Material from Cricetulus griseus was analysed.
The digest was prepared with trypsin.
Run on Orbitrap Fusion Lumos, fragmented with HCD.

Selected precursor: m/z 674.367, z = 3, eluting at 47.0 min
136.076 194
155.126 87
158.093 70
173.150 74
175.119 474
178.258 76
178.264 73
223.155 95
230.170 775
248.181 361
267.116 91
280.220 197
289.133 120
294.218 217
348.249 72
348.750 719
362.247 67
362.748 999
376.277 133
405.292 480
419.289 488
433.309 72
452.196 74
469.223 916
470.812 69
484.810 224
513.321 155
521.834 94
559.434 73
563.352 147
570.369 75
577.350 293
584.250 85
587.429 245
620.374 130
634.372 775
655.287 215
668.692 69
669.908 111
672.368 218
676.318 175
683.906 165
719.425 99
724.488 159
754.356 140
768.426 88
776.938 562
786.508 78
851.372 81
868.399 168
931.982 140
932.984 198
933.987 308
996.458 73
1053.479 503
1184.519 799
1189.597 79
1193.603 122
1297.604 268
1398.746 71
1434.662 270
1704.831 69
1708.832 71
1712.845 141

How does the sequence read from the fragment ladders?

The neutral mass of the precursor (m/z 674.367, 3+) is 2020.079 Da.

The y series goes from the C-terminus, and its starting value is water plus a proton (19.018):
y1 175.119: +156.101 = R
y3 469.223: +294.104 = possibly F + M(+15.99), or M + Y
y4 584.250: +115.027 = D
y5 655.287: +71.037 = A
y6 754.356: +99.069 = V
y7 868.399: +114.043 = N
y8 996.458: +128.059 = Q
y9 1053.479: +57.021 = G
y10 1184.519: +131.040 = M
y11 1297.604: +113.085 = L/I
y12 1434.662: +137.058 = H
Last y ion to whole peptide (MH+): 586.42 = K(+229.16) with the terminal +229.16

Starting from a proton (1.007), the b series reads from the N-terminus:
b1 587.429: +586.422 = K(+229.16) with the terminal +229.16
b2 724.488: +137.059 = H

The steps fix (+229.16)-K(+229.16)HLMGQNVAD{294.104}R, where a mass stands for residues that they leave open. Mass does not tell L from I, so L stands for either.

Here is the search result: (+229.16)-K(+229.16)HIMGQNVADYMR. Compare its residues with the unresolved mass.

The gap of 294.104 is YM, calculated 294.104.
Peptide mass: 2020.075 Da (calculated).

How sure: almost certain
Annotated peaks:
136.08,Y immonium
158.09,y(1)-NH3
175.12,y(1)
230.17,whole tag
289.13,y(2)-NH3
294.22,b(1) 2+
362.75,b(2) 2+
419.29,b(3) 2+
452.20,y(3)-NH3
469.22,y(3)
484.81,b(4) 2+
513.32,b(5) 2+
559.43,a(1)
577.35,b(6) 2+
584.25,y(4)
587.43,b(1)
634.37,b(7) 2+
655.29,y(5)
668.69,parent-NH3 3+
683.91,b(8) 2+
719.43,b(9) 2+
724.49,b(2)
754.36,y(6)
768.43,b(10)-NH3 2+
776.94,b(10) 2+
851.37,y(7)-NH3
868.40,y(7)
996.46,y(8)
1053.48,y(9)
1184.52,y(10)
1297.60,y(11)
1434.66,y(12)